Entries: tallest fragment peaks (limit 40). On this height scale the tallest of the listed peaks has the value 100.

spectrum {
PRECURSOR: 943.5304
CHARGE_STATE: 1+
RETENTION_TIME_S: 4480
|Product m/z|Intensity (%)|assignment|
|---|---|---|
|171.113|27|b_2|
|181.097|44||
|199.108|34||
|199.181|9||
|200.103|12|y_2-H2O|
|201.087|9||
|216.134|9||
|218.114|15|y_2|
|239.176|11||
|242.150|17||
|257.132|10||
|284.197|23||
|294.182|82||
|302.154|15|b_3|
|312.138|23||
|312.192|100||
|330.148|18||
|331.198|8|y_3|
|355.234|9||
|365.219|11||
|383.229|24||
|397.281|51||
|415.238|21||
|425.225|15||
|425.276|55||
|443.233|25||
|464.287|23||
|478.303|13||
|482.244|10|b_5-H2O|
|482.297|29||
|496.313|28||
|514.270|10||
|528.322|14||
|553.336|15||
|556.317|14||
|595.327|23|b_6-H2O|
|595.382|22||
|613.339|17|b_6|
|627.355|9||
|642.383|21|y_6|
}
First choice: AVMPTLIQA
Conf.: very likely
Theoretical neutral mass: 942.5208 Da; Precursor error: +2.4 ppm; Intensity explained: 16%; From protein: Transmembrane and coiled-coil domain-containing protein 3 (TMCO3, Q6UWJ1); Residues: 433-441; Measured neutral mass: 942.523 Da; Residues the ladder does not order: A1-V2, P4-L6, Q8-A9

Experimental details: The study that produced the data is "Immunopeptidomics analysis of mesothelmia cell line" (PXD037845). Source organism: Homo sapiens. Protease treatment was omitted before the peptides were measured. The peptides were measured on Orbitrap Fusion.